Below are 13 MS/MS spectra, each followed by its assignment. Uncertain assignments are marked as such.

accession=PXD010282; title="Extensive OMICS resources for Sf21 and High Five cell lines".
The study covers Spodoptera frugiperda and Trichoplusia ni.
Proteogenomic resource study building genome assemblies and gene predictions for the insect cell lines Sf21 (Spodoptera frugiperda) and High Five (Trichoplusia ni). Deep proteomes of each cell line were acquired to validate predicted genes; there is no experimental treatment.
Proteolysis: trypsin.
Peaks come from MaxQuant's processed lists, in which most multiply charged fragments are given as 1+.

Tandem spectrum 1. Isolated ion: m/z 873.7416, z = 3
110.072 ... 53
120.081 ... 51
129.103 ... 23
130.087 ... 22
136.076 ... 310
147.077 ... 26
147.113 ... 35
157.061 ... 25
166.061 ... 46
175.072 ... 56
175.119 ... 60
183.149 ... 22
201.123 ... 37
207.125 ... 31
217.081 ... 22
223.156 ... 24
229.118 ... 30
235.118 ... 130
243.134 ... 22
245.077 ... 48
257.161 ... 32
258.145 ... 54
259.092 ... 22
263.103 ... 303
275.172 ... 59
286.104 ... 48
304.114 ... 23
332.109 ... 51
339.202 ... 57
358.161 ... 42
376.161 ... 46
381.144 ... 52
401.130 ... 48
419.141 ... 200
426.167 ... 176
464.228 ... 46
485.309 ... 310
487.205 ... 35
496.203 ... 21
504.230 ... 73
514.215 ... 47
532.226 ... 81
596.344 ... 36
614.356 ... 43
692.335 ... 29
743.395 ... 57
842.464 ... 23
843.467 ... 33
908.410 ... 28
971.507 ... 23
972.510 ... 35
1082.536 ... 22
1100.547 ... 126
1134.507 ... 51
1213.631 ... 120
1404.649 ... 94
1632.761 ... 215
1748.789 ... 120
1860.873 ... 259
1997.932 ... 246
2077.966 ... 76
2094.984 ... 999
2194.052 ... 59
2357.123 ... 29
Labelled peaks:
175.119,y1
464.228,y3
692.335,y5
908.410,y7
1134.507,y9
1404.649,y11
1632.761,y13
1860.873,y15
1997.932,y16
2094.984,y17
2194.052,y18
2357.123,y19
263.103,b2
426.167,b3
376.161,y2-NH3
2077.966,y17-NH3
201.123,internal ID-CO
207.125,internal PH-CO
217.081,internal ES
229.118,internal ID
235.118,internal PH
358.161,internal EVE
110.072,imm(H)
120.081,imm(F)
136.076,imm(Y)
Candidate: DFYVPHIDVENRPESEVEAW[+31.9898]R (confidence 90%)
Calculated mass: 2618.2037 Da; Mass error: -0.3 ppm; Explained intensity: 61%; Neutral mass: 2618.203 Da; Order not fixed by the main ion series: D1-F2, I7-D8, V9-E10, N11-R12, P13-E14, S15-E16, V17-E18, A19-W20

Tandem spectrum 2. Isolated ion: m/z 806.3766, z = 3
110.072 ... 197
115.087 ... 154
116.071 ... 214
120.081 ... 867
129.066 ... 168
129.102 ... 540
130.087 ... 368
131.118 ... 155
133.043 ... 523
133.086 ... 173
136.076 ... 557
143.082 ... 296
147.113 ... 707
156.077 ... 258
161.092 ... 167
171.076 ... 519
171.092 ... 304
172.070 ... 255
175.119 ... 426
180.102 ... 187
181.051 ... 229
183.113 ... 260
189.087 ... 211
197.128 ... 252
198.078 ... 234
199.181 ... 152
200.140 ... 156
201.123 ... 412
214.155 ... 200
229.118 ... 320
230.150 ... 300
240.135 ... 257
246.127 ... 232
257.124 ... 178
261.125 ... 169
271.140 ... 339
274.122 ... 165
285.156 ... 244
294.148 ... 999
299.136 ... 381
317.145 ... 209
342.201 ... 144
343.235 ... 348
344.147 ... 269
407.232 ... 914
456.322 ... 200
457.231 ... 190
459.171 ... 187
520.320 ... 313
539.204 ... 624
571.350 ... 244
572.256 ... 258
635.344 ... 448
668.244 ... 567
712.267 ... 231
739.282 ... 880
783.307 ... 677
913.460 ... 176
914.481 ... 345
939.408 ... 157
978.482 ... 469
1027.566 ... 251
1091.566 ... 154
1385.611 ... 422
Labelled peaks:
147.113,y1
294.148,y2
407.232,y3
520.320,y4
635.344,y5
978.482,y8
1091.566,y9
189.087,b2
317.145,b3
712.267,b6
783.307,b7
939.408,b9
129.102,y1-H2O
130.087,y1-NH3
230.150,y2-CH4SO
343.235,y3-CH4SO
456.322,y4-CH4SO
914.481,y8-CH4SO
1027.566,y9-CH4SO
171.076,b2-H2O
299.136,b3-H2O
161.092,a2
271.140,internal VGN
285.156,internal GNL
342.201,internal IDI
344.147,internal LDD
457.231,internal LDDI
459.171,internal DDID
133.043,imm(C(cam))
Candidate: STQIEEAVGNLC[+57.0215]LDDIDILM[+15.9949]K and an aluminium ion in place of three protons (+23.958 Da), position not fixed by the fragments (confidence 90%)
Neutral mass: 2416.108 Da

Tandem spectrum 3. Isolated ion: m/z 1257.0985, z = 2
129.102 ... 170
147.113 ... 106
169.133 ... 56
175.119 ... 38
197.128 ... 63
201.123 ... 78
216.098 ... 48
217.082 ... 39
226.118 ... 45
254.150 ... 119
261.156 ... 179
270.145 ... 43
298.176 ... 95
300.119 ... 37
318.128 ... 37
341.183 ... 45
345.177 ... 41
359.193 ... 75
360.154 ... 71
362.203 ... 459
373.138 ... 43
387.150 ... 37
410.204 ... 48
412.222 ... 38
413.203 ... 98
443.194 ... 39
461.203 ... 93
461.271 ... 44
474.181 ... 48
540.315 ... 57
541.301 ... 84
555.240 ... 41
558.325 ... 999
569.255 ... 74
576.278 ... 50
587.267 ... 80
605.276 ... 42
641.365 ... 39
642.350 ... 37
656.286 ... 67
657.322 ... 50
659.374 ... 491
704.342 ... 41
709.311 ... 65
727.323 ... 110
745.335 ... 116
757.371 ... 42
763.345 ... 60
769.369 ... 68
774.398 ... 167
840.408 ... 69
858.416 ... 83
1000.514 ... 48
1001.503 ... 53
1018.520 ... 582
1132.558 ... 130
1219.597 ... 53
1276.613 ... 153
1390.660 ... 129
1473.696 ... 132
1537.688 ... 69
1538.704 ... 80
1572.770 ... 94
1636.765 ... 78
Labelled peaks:
147.113,y1
261.156,y2
362.203,y3
461.271,y4
558.325,y5
659.374,y6
774.398,y7
1018.520,y9
1132.558,y10
1219.597,y11
1276.613,y12
1390.660,y13
1537.688,y14
1636.765,y15
359.193,b4
763.345,b8
129.102,y1-H2O
345.177,y3-NH3
540.315,y5-H2O
541.301,y5-NH3
641.365,y6-H2O
642.350,y6-NH3
757.371,y7-NH3
1000.514,y9-H2O
1001.503,y9-NH3
1473.696,y14-CH4SO
1572.770,y15-CH4SO
254.150,b3-H2O
341.183,b4-H2O
745.335,b8-H2O
858.416,b9-H2O
169.133,internal PV-CO
197.128,internal PV
201.123,internal SI
216.098,internal TN
217.082,internal SE
298.176,internal TPV
300.119,internal SET-H2O
318.128,internal SET
360.154,internal PFD
412.222,internal PVTN
413.203,internal DTPV
461.203,internal PFDT
657.322,internal PFDTPV
1538.704,y14 13C
Candidate: ASISSSETLVM[+15.9949]NGSNPFDTPVTNK via the M+1 peak (confidence 99%)
Calculated mass: 2511.1799 Da; Explained intensity: 85%; Neutral mass: 2512.182 Da (M+1 peak); Order not fixed by the main ion series: A1-S4, S5-T8, P16-F17

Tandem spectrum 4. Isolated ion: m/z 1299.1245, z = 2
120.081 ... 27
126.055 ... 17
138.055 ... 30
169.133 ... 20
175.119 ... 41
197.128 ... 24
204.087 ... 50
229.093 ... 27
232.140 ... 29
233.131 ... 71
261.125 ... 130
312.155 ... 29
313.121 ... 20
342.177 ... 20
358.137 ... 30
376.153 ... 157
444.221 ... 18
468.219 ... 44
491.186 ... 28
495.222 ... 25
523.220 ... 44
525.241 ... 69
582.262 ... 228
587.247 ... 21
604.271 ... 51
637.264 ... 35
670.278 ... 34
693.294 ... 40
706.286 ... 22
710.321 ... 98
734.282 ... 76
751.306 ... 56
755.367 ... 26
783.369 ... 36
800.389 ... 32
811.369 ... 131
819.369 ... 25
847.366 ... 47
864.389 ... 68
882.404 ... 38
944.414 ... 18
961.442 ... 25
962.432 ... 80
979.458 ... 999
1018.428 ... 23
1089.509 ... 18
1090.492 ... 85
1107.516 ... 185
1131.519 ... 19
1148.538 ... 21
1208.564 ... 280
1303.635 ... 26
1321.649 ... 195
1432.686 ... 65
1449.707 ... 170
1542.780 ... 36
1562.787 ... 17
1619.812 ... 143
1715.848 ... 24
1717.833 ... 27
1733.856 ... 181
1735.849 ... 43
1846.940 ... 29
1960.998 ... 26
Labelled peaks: none
Candidate: unknown
Neutral mass: 2596.234 Da

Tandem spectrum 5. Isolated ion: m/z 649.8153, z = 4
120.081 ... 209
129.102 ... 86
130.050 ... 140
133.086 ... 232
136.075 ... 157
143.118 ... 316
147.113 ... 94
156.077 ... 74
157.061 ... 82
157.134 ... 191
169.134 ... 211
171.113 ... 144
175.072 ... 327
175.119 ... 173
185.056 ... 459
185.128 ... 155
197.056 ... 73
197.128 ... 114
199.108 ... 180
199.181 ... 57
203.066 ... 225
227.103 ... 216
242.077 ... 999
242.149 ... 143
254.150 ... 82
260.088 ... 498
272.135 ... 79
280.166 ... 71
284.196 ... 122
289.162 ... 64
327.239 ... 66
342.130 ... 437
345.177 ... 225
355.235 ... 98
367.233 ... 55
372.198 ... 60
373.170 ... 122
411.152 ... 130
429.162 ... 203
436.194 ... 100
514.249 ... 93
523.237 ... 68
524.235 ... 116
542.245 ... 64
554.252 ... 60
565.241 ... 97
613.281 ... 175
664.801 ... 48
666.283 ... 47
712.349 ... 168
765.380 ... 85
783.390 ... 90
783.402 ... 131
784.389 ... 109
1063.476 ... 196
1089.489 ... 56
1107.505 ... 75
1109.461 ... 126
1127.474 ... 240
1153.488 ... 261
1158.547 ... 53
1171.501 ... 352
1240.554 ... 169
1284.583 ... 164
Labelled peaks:
175.119,y1
289.162,y2
436.194,y3
565.241,y4
666.283,y5
203.066,b2
260.088,b3
373.170,b4
272.135,y2-NH3
372.198,y3-CH4SO
185.056,b2-H2O
242.077,b3-H2O
175.072,a2
345.177,a4
242.149,internal AVA
284.196,internal LAV
355.235,internal LAVA
Candidate: DSGLPEDSLAVAILPVTLDTEM[+15.9949]NR, carrying an aluminium ion in place of three protons (+23.958 Da) at an undetermined site (confidence 40%)
Neutral mass: 2595.232 Da

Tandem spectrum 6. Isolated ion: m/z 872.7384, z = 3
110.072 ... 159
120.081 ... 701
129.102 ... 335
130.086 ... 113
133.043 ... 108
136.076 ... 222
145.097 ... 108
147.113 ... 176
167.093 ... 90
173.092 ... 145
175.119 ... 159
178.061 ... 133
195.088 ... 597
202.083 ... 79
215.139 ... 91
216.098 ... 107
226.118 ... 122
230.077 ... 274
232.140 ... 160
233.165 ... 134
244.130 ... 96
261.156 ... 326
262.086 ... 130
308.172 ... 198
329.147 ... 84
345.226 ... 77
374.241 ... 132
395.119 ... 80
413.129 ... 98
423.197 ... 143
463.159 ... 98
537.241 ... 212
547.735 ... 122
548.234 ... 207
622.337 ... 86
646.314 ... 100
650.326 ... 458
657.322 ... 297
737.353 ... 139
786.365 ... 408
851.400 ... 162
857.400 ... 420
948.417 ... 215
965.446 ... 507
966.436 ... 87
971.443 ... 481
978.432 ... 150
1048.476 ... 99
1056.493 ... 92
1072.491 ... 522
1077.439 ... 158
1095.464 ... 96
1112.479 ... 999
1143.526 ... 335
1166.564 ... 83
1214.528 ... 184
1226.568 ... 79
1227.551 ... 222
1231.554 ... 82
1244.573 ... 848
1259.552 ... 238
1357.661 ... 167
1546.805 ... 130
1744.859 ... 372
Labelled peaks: none
Candidate: unknown
Neutral mass: 2615.193 Da

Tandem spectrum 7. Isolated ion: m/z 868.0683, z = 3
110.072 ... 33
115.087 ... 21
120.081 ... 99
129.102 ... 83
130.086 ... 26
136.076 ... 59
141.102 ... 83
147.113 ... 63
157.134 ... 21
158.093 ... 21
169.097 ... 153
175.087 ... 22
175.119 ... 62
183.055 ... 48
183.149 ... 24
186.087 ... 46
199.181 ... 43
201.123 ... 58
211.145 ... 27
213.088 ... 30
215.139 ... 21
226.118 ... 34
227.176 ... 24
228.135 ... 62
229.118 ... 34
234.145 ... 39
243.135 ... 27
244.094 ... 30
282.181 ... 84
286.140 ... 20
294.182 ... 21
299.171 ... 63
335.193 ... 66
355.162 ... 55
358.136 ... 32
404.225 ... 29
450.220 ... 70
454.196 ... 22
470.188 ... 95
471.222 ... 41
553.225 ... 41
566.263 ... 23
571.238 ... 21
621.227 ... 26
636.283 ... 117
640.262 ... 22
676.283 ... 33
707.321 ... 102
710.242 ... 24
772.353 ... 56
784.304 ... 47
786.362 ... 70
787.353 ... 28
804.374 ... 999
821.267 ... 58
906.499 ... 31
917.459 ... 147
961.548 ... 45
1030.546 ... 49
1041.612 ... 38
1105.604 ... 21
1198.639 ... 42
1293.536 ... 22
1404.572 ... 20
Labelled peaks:
147.113,y1
234.145,y2
335.193,y3
450.220,y4
636.283,y6
707.321,y7
804.374,y8
917.459,y9
1030.546,y10
1198.639,y12
286.140,b3
471.222,b5
1404.572,b12
129.102,y1-H2O
130.086,y1-NH3
786.362,y8-H2O
787.353,y8-NH3
454.196,b5-NH3
141.102,internal PA-CO
158.093,internal NA-CO
169.097,internal PA
183.149,internal IP-CO
186.087,internal NA
199.181,internal II-CO
201.123,internal DI-CO
211.145,internal IP
226.118,internal QP
227.176,internal II
228.135,internal IN
229.118,internal DI
244.094,internal DQ
282.181,internal PAI
299.171,internal INA
355.162,internal PAGE
470.188,internal PAGED
571.238,internal PAGEDT
120.081,imm(F)
136.076,imm(Y)
Candidate: GDINALFNYEDQPAIIPAGEDTSK plus an aluminium ion in place of three protons (+23.958 Da), site not determined (confidence 90%)
Neutral mass: 2601.183 Da

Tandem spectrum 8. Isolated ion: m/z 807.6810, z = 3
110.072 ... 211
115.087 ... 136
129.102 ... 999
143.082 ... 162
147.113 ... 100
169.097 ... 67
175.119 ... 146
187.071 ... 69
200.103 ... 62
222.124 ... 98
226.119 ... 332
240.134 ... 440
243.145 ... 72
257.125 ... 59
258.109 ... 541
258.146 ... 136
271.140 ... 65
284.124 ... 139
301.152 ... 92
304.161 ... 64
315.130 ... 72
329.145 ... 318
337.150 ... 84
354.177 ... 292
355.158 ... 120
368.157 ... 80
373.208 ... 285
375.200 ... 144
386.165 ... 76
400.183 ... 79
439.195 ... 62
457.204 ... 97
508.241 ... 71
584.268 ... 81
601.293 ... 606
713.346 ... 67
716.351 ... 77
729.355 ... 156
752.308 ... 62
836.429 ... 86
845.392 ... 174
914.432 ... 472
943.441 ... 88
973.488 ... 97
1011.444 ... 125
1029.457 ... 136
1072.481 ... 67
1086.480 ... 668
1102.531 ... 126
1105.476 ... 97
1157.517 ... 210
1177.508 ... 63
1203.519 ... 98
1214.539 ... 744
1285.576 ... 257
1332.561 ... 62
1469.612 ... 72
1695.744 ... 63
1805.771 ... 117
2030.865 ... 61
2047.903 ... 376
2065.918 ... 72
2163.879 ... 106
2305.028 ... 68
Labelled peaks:
147.113,y1
373.208,y3
2163.879,y18
258.146,b2
836.429,b7
973.488,b8
1102.531,b9
129.102,y1-H2O
2065.918,y18-H3PO4
240.134,b2-H2O
169.097,b3-H2O++
2047.903,b18-H3PO4
110.072,imm(H)
Candidate: KEPQQPQHEMETETSTS[+79.9663]PEK (confidence 25%); KEPQQPQHEMETETS[+79.9663]TSPEK (confidence 15%); KEPQQPQHEMET[+79.9663]ETSTSPEK (confidence 15%); KEPQQPQHEMETET[+79.9663]STSPEK (confidence 10%)
The doubt is over which residue is modified.
Neutral mass: 2420.021 Da

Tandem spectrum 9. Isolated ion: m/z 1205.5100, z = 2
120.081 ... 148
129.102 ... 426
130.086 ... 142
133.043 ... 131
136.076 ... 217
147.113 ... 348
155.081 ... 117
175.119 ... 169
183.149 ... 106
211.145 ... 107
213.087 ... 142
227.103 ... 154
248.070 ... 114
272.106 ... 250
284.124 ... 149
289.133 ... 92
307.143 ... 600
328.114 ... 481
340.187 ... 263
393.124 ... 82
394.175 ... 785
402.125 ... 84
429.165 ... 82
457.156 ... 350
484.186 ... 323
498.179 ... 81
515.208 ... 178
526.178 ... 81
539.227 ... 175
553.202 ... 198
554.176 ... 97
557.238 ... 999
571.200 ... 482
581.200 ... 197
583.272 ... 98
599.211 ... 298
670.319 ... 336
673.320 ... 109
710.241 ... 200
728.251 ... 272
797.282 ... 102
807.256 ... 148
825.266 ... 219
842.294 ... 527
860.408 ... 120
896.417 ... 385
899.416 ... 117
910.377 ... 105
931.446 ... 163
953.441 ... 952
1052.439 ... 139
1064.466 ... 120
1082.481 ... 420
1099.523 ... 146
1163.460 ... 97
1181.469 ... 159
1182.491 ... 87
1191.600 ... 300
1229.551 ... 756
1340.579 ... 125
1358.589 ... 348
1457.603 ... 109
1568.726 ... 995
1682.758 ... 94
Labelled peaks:
147.113,y1
307.143,y2
394.175,y3
557.238,y4
670.319,y5
896.417,y7
953.441,y8
1082.481,y9
1229.551,y10
1358.589,y11
1568.726,y13
1682.758,y14
272.106,b2
484.186,b4
599.211,b5
728.251,b6
842.294,b7
1052.439,b9
1181.469,b10
1457.603,b12
129.102,y1-H2O
130.086,y1-NH3
289.133,y2-H2O
539.227,y4-H2O
1064.466,y9-H2O
1340.579,y11-H2O
581.200,b5-H2O
710.241,b6-H2O
825.266,b7-NH3
1163.460,b10-H2O
155.081,internal GP
183.149,internal PL-CO
211.145,internal PL
213.087,internal PD
227.103,internal PE
248.070,internal SC[+57.0215]
284.124,internal EGP
328.114,internal PDD
340.187,internal PLE
457.156,internal PDDE
571.200,internal PDDEN
673.320,internal PLEFEG
120.081,imm(F)
133.043,imm(C(cam))
136.076,imm(Y)
Candidate: C[+39.9949]KPDDENPLEFEGPEIYSC[+57.0215]K (confidence 75%)
Neutral mass: 2409.005 Da

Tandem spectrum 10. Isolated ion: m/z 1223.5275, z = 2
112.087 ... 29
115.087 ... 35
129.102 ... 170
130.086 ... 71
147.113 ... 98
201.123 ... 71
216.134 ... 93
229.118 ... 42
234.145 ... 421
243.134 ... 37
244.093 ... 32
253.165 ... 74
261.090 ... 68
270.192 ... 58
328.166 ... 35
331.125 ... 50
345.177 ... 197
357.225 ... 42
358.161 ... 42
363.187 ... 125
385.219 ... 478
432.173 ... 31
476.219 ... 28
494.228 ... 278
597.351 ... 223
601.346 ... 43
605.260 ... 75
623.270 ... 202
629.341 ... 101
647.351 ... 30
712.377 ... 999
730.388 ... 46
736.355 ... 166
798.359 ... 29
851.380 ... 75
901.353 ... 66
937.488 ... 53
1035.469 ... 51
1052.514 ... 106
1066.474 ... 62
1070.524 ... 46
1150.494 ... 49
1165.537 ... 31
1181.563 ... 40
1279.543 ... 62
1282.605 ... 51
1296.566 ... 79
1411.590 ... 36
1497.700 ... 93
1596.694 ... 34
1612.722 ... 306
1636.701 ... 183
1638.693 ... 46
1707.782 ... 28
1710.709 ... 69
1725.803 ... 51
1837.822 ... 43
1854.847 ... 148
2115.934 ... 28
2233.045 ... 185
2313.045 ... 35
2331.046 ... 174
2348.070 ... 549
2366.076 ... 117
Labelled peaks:
147.113,y1
234.145,y2
363.187,y3
494.228,y4
623.270,y5
736.355,y6
851.380,y7
1066.474,y9
1296.566,y11
1411.590,y12
1636.701,y14
229.118,b2
385.219,b3
629.341,b5
1035.469,b8
1150.494,b9
1279.543,b10
1710.709,b14
129.102,y1-H2O
130.086,y1-NH3
216.134,y2-H2O
345.177,y3-H2O
476.219,y4-H2O
605.260,y5-H2O
2233.045,y19-H3PO4
712.377,b6-H3PO4
937.488,b8-H3PO4
1052.514,b9-H3PO4
1181.563,b10-H3PO4
1282.605,b11-H3PO4
1497.700,b13-H3PO4
1612.722,b14-H3PO4
1725.803,b15-H3PO4
1854.847,b16-H3PO4
201.123,a2
357.225,a3
601.346,a5
243.134,internal IE
244.093,internal QD
261.090,internal EM
270.192,internal IR
331.125,internal SQD
358.161,internal DIE
432.173,internal TSQD
112.087,imm(R-NH3)
Candidate: DIRPFT[+79.9663]PQDETSQDIEMESK (confidence 98%)
Calculated mass: 2445.0407 Da; Mass error: -0.1 ppm; Explained intensity: 77%; Neutral mass: 2445.040 Da; Order not fixed by the main ion series: D1-I2, P4-F5, P7-Q8, S12-Q13

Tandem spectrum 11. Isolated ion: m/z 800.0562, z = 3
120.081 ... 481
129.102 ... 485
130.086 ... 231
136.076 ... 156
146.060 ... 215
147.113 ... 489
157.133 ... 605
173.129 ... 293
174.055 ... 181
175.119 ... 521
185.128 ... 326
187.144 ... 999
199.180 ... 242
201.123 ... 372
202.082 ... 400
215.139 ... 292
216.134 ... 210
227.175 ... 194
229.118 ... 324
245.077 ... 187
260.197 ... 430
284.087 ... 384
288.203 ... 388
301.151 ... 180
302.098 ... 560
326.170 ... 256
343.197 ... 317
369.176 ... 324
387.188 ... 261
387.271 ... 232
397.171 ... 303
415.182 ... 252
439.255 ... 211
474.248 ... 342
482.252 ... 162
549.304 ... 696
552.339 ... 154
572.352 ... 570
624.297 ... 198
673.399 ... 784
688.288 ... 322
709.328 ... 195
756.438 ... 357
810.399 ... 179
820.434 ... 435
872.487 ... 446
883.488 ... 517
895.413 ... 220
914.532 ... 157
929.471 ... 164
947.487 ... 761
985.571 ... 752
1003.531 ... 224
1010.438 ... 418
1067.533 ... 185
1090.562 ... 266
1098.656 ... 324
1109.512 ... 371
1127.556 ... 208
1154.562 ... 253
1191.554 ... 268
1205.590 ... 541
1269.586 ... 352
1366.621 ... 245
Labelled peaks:
175.119,y1
288.203,y2
387.271,y3
572.352,y5
673.399,y6
820.434,y7
1067.533,y9
1154.562,y10
1269.586,y11
302.098,b3
415.182,b4
756.438,y7-CH4SO
1003.531,y9-CH4SO
1090.562,y10-CH4SO
1205.590,y11-CH4SO
284.087,b3-H2O
397.171,b4-H2O
810.399,b8-H2O
387.188,a4
301.151,internal SNV
Candidate: EGDLISNVTSIDSGW[+3.9949]M[+15.9949]TGQVLR (confidence 90%)
Calculated mass: 2397.1482 Da; Mass error: -0.6 ppm; Explained intensity: 32%; Neutral mass: 2397.147 Da; Order not fixed by the main ion series: E1-D3, I5-I11, G14-W15, G18-Q19

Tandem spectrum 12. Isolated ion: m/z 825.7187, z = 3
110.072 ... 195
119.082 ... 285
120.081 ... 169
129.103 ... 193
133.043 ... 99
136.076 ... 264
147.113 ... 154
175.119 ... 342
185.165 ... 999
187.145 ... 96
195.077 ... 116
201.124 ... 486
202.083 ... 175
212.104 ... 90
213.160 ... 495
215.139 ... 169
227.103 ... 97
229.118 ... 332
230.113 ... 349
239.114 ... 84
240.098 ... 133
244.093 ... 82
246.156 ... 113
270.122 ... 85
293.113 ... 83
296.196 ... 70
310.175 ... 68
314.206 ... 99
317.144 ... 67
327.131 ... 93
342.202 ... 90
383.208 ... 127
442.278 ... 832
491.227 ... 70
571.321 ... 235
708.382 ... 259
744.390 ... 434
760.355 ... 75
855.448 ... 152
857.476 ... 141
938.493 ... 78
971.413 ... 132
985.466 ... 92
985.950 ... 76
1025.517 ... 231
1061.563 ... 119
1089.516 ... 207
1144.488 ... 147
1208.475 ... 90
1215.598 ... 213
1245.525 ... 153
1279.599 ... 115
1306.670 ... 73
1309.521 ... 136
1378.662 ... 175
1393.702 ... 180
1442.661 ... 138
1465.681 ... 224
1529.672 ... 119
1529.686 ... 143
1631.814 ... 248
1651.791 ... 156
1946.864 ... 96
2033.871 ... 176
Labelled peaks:
175.119,y1
246.156,y2
442.278,y4
571.321,y5
708.382,y6
855.448,y7
1089.516,y9
1279.599,y10
1442.661,y11
1529.686,y12
1946.864,y16
213.160,b2
314.206,b3
2033.871,b17
985.466,y8-NH3
1025.517,y9-CH4SO
1215.598,y10-CH4SO
1378.662,y11-CH4SO
1465.681,y12-CH4SO
296.196,b3-H2O
185.165,a2
187.145,internal IT-CO
201.124,internal LS
212.104,internal TQ-H2O
215.139,internal IT
227.103,internal EP
230.113,internal TQ
317.144,internal TQS
110.072,imm(H)
120.081,imm(F)
133.043,imm(C(cam))
136.076,imm(Y)
Candidate: VITQSGSC[+57.0215]LSYW[+3.9949]SM[+15.9949]FHEPVAR (confidence 90%)
Calculated mass: 2474.1359 Da; Mass error: -0.6 ppm; Explained intensity: 62%; Neutral mass: 2474.134 Da; Order not fixed by the main ion series: V1-I2, Q4-S5, G6-L9, S13-M14, P18-V19

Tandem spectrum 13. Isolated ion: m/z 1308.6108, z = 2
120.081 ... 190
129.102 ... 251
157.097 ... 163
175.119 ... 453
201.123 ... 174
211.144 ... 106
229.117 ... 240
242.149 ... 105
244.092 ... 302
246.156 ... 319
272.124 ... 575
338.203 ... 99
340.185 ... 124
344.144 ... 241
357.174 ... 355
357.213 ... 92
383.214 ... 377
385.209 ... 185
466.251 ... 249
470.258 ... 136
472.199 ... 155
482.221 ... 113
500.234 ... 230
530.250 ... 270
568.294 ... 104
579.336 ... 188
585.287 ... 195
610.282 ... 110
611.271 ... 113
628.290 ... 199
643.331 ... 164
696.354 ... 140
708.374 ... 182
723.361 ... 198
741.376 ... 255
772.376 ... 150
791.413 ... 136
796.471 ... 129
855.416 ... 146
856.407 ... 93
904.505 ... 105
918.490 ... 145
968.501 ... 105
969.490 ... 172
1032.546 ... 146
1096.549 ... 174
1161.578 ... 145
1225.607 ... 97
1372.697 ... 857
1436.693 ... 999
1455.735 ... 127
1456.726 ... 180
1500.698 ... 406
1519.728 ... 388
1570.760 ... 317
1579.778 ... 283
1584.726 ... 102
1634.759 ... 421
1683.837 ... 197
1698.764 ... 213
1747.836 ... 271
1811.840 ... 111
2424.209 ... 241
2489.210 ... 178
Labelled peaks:
175.119,y1
246.156,y2
383.214,y3
530.250,y4
643.331,y5
772.376,y6
157.097,b2
272.124,b3
385.209,b4
500.234,b5
628.290,b6
741.376,b7
969.490,b9
466.251,y4-CH4SO
579.336,y5-CH4SO
708.374,y6-CH4SO
1698.764,y14-CH4SO
1811.840,y15-CH4SO
482.221,b5-H2O
610.282,b6-H2O
611.271,b6-NH3
723.361,b7-H2O
129.102,a2
357.213,a4
344.144,internal DLD
357.174,internal LDQ
470.258,internal LDQL
472.199,internal DLDQ
Candidate: GVDLDQLLDMPNEQLM[+31.9898]ELM[+15.9949]HAR (confidence 70%); GVDLDQLLDM[+15.9949]PNEQLM[+31.9898]ELMHAR (confidence 15%)
The doubt is over which residue is modified.
Neutral mass: 2615.207 Da